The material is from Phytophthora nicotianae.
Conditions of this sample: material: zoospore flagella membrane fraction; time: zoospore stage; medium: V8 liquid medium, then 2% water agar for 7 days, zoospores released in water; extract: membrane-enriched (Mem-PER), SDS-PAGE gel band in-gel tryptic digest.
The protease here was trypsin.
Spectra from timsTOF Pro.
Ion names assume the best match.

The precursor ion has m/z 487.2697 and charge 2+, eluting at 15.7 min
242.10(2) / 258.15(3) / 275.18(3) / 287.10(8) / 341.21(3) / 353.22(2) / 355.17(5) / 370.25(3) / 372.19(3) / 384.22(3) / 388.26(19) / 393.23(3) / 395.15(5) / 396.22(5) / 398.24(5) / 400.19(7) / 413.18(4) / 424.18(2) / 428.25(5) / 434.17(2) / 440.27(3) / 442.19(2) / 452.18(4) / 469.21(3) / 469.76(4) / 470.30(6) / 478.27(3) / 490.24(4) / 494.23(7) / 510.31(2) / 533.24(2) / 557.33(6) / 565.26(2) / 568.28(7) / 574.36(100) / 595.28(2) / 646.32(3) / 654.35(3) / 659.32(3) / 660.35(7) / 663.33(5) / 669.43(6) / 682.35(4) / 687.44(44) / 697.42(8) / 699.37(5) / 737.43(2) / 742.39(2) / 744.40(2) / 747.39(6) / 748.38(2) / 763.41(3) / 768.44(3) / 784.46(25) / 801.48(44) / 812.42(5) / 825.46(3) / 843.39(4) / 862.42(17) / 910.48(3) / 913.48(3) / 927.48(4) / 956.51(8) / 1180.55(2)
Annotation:
y3 +LQK: 388.26
y5 +SV: 574.36
y6 +L: 687.44
y7 +N: 801.48
b3 +GDN: 287.10
b4 +L: 400.19
b7 +SVL: 699.37
y2-NH3: 258.15
y3-H2O: 370.25
y4-NH3: 470.30
y5-NH3: 557.33
y6-H2O: 669.43
y7-NH3: 784.46
b5-H2O: 469.21
b6-H2O: 568.28
b7-NH3: 682.35
parent-H2O^2+: 478.27
internal SVLQ: 428.25
Ranked matches:
1. GDNLSVLQK (0.99)
Modified residues: none
Molecular formula: C41H72N12O15
Matched intensity: 63%
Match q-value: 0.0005
Precursor neutral mass: 972.525 Da
Residues the ladder does not order: G1-D2, S5-V6, Q8-K9